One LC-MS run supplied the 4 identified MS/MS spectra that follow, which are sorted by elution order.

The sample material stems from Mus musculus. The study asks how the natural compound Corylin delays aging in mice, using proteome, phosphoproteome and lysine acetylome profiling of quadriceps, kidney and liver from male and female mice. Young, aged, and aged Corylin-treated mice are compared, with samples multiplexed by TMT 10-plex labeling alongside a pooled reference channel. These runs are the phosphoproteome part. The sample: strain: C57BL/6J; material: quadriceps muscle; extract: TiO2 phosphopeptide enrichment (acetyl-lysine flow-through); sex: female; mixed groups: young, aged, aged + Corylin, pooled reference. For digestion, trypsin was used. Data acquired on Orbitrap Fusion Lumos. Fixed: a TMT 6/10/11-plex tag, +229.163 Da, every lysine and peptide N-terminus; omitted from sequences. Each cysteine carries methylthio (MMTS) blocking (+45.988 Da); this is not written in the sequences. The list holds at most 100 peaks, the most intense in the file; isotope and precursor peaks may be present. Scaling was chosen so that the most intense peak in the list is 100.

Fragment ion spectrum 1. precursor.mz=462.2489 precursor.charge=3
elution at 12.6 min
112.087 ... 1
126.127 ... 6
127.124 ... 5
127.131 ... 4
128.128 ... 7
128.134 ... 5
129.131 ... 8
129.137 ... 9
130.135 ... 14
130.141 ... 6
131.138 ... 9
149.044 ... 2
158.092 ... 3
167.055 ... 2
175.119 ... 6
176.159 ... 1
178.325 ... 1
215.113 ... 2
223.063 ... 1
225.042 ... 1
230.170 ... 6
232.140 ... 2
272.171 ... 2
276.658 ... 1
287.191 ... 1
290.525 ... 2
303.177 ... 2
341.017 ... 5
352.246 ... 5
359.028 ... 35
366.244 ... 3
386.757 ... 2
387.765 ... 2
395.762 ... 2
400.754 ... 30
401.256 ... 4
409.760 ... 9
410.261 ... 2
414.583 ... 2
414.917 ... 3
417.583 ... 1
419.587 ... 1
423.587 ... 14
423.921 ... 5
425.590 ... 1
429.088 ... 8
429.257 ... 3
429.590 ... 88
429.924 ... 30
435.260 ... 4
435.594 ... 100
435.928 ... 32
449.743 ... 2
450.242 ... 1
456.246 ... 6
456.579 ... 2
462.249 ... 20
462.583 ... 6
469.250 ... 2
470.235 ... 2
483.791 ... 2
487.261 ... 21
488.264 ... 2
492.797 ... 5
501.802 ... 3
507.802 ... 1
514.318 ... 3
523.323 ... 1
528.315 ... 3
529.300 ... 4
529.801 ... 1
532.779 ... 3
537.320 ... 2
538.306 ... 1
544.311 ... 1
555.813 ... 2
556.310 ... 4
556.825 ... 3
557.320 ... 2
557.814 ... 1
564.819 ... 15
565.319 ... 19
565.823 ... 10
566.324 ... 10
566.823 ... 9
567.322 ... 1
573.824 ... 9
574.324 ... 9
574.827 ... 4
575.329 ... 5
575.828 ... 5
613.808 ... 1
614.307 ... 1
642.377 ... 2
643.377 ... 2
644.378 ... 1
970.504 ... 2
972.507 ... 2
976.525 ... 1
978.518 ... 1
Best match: GSKS(+79.97)PSAGR, probability 98%
Mass error: -2.1 ppm; Residues the ladder does not order: S2-K3, P5-S6
Identified fragments:
| m/z | ion |
|---|---|
| 429.59 | precursor-98(3+) |
| 429.92 | precursor-98(3+) M+1 |
| 400.75 | b4-98(2+) |
| 487.26 | y5 |
| 462.25 | precursor(3+) |
| 130.14 | reporter ion |
| 131.14 | reporter ion |
| 129.14 | reporter ion |
| 129.13 | reporter ion |
| 128.13 | reporter ion |
| 462.58 | precursor(3+) M+1 |
| 456.25 | precursor-18(3+) |
| 126.13 | reporter ion |
| 130.14 | reporter ion |
| 175.12 | y1 |
| 230.17 | cleaved tag |
| 127.12 | reporter ion |
| 128.13 | reporter ion |
| 492.80 | b6-98(2+) |
| 401.26 | b4-98(2+) M+1 |
| 127.13 | reporter ion |
| 528.32 | b7-98(2+) |
| 556.83 | b8-98(2+) |
| 366.24 | b3(2+) |
| 158.09 | y1-17 |
| 532.78 | b6-18(2+) |
| 488.26 | y5 M+1 |
| 470.24 | y5-17 |
| 215.11 | y2-17 |
| 232.14 | y2 |
| 469.25 | y5-18 |
| 303.18 | y3 |
| 449.74 | b4(2+) |
| 456.58 | precursor-18(3+) M+1 |
| 112.09 | imm(R-17) |
| 287.19 | b1 |
| 450.24 | b4(2+) M+1 |

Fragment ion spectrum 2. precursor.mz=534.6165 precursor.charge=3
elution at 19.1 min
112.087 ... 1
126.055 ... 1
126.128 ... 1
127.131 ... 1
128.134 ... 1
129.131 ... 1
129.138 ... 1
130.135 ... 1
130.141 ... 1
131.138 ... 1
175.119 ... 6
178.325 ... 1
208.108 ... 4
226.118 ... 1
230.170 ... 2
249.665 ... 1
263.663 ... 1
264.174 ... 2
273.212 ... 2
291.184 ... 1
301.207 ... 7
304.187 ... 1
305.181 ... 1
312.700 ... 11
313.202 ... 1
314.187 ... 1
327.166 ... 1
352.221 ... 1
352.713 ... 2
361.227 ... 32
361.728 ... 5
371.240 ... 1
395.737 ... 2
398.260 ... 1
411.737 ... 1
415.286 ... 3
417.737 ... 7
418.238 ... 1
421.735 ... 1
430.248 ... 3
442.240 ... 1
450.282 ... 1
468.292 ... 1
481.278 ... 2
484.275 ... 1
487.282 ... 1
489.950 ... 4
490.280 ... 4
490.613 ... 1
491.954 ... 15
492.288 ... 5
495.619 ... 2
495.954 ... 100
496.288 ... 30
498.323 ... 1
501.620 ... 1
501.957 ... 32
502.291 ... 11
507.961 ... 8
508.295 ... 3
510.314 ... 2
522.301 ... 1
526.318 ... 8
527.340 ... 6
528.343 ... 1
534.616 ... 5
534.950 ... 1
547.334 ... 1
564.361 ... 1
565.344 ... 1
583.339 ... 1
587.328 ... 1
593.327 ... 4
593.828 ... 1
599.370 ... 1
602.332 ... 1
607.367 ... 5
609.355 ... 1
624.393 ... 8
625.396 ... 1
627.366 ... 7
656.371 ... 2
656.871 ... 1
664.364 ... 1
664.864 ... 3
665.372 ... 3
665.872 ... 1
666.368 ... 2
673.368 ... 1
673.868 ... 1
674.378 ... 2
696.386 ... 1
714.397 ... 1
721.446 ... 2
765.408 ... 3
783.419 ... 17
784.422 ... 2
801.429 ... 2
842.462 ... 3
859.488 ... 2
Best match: APQTSS(+79.97)PPPVRR, probability 95%
Mass error: -0.8 ppm; Residues the ladder does not order: P9-R11
Identified fragments:
| m/z | ion |
|---|---|
| 501.96 | precursor-98(3+) |
| 361.23 | y6(2+) |
| 783.42 | b6-98 |
| 312.70 | y5(2+) |
| 502.29 | precursor-98(3+) M+1 |
| 624.39 | y5 |
| 526.32 | b3 |
| 301.21 | b1 |
| 627.37 | b4 |
| 527.34 | y4 |
| 175.12 | y1 |
| 361.73 | y6(2+) M+1 |
| 607.37 | y5-17 |
| 534.62 | precursor(3+) |
| 665.37 | b11-98(2+) |
| 264.17 | y4(2+) |
| 510.31 | y4-17 |
| 784.42 | b6-98 M+1 |
| 230.17 | cleaved tag |
| 352.71 | y6-17(2+) |
| 273.21 | a1 |
| 666.37 | b11-98(2+) M+2 |
| 395.74 | y7-98(2+) |
| 721.45 | y6 |
| 599.37 | a4 |
| 602.33 | y11-98(2+) |
| 665.87 | b11-98(2+) M+1 |
| 450.28 | internal PPVR |
| 547.33 | internal PPPVR |
| 130.14 | reporter ion |
| 534.95 | precursor(3+) M+1 |
| 129.13 | reporter ion |
| 130.14 | reporter ion |
| 313.20 | y5(2+) M+1 |
| 226.12 | internal PQ |
| 129.14 | reporter ion |
| 128.13 | reporter ion |
| 126.13 | reporter ion |
| 304.19 | y5-17(2+) |
| 625.40 | y5 M+1 |
| 609.36 | b4-18 |
| 714.40 | b5 |
| 127.13 | reporter ion |
| 696.39 | b5-18 |
| 498.32 | a3 |
| 131.14 | reporter ion |
| 327.17 | internal PQT |
| 528.34 | y4 M+1 |
| 398.26 | b2 |
| 112.09 | imm(R-17) |

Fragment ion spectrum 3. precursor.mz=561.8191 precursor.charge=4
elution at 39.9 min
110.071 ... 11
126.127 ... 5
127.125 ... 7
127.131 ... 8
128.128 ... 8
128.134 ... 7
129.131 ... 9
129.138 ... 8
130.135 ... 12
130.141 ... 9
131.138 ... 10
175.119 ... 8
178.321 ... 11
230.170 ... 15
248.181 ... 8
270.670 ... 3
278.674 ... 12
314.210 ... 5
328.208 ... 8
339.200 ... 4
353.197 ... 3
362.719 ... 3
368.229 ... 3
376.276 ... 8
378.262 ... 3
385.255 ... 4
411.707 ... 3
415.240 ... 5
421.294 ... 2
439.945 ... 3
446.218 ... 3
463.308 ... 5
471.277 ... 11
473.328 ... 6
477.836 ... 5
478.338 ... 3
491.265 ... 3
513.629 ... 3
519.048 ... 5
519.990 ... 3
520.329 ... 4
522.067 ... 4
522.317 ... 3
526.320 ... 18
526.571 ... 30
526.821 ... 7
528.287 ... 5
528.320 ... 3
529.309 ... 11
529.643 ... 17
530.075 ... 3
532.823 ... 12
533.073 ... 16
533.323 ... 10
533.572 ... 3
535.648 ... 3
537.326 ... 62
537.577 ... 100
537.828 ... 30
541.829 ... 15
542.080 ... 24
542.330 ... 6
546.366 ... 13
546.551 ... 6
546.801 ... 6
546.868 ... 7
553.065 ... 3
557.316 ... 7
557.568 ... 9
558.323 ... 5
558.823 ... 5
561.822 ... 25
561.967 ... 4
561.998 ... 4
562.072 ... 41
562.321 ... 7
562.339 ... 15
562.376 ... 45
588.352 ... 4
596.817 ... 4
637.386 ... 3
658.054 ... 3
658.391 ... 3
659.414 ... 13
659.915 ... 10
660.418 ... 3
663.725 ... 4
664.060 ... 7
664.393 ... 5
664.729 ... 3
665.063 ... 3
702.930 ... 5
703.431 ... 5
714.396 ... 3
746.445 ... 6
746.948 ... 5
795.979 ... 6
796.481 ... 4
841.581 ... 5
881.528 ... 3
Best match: RTS(+79.97)VSSPEHLVKPLR, probability 90%; else RT(+79.97)SVSSPEHLVKPLR, probability 5%
Too few site-determining ions to place the modification firmly.
Mass error: -3.7 ppm; Residues the ladder does not order: R1-S3, P7-E8, V11-K12, P13-L14
Identified fragments under the best match:
| m/z | ion |
|---|---|
| 537.58 | precursor-98(4+) M+1 |
| 537.33 | precursor-98(4+) |
| 562.07 | precursor(4+) M+1 |
| 537.83 | precursor-98(4+) M+2 |
| 561.82 | precursor(4+) |
| 230.17 | cleaved tag |
| 659.41 | y9(2+) |
| 546.37 | y7(2+) |
| 278.67 | b3-98(2+) |
| 130.14 | reporter ion |
| 110.07 | imm(H) |
| 659.92 | y9(2+) M+1 |
| 131.14 | reporter ion |
| 130.14 | reporter ion |
| 129.13 | reporter ion |
| 557.57 | precursor-17(4+) |
| 128.13 | reporter ion |
| 175.12 | y1 |
| 129.14 | reporter ion |
| 328.21 | b4-98(2+) |
| 127.13 | reporter ion |
| 562.32 | precursor(4+) M+2 |
| 128.13 | reporter ion |
| 127.13 | reporter ion |
| 557.32 | precursor-18(4+) |
| 546.87 | y7(2+) M+1 |
| 746.45 | y11(2+) |
| 795.98 | y12(2+) |
| 746.95 | y11(2+) M+1 |
| 126.13 | reporter ion |
| 702.93 | y10(2+) |
| 415.24 | b6-98(2+) |
| 528.29 | b8-98(2+) |
| 703.43 | y10(2+) M+1 |
| 477.84 | y6(2+) |
| 841.58 | y5 |
| 796.48 | y12(2+) M+1 |
| 385.26 | y3 |
| 596.82 | b9-98(2+) |
| 881.53 | b12-98(2+) |
| 439.95 | y9(3+) |
| 411.71 | b5-18(2+) |
| 478.34 | y6(2+) M+1 |
| 660.42 | y9(2+) M+2 |
| 368.23 | y3-17 |
| 421.29 | y5(2+) |

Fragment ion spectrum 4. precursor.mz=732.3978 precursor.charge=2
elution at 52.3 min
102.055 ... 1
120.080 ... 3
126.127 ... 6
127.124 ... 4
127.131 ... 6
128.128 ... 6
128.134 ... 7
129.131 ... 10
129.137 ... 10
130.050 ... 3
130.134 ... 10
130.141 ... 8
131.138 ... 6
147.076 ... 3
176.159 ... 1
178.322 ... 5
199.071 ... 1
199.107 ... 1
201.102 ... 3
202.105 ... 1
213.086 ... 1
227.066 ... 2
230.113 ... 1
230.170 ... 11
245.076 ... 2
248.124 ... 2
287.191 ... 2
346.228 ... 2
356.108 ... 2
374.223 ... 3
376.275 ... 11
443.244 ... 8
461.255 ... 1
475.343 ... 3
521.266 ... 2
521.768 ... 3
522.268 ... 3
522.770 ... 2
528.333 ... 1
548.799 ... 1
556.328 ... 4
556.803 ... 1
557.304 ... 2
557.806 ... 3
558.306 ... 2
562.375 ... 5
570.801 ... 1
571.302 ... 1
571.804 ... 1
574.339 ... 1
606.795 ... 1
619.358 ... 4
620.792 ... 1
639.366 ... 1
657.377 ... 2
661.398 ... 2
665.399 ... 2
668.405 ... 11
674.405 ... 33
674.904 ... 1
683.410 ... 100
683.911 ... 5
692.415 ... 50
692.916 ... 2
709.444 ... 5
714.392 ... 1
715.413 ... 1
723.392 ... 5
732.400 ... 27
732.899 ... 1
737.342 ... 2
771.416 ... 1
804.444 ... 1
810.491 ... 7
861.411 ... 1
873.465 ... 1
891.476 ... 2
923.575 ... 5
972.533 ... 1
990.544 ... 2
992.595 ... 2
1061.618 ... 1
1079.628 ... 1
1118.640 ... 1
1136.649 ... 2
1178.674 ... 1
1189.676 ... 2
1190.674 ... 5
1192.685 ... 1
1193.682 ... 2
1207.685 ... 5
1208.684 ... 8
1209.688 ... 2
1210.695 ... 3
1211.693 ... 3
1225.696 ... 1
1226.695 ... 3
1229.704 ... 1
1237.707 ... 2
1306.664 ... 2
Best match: GSS(+79.97)ITFSVK, probability 95%
Mass error: -1.9 ppm; Residues the ladder does not order: none
Identified fragments:
| m/z | ion |
|---|---|
| 683.41 | precursor-98(2+) |
| 692.42 | y4-17 |
| 732.40 | precursor(2+) |
| 230.17 | cleaved tag |
| 376.28 | y1 |
| 129.13 | reporter ion |
| 130.13 | reporter ion |
| 129.14 | reporter ion |
| 130.14 | reporter ion |
| 443.24 | b3-98 |
| 128.13 | reporter ion |
| 810.49 | y5 |
| 128.13 | reporter ion |
| 127.13 | reporter ion |
| 131.14 | reporter ion |
| 126.13 | reporter ion |
| 923.58 | y6 |
| 562.38 | y3 |
| 723.39 | precursor-18(2+) |
| 709.44 | y4 |
| 683.91 | precursor-98(2+) M+1 |
| 127.12 | reporter ion |
| 556.33 | b4-98 |
| 475.34 | y2 |
| 120.08 | imm(F) |
| 374.22 | b2 |
| 287.19 | b1 |
| 891.48 | b7-98 |
| 992.60 | y7-98 |
| 990.54 | b8-98 |
| 657.38 | b5-98 |
| 346.23 | a2 |
| 737.34 | b5-18 |
| 732.90 | precursor(2+) M+1 |
| 1079.63 | y8-98 |
| 804.44 | b6-98 |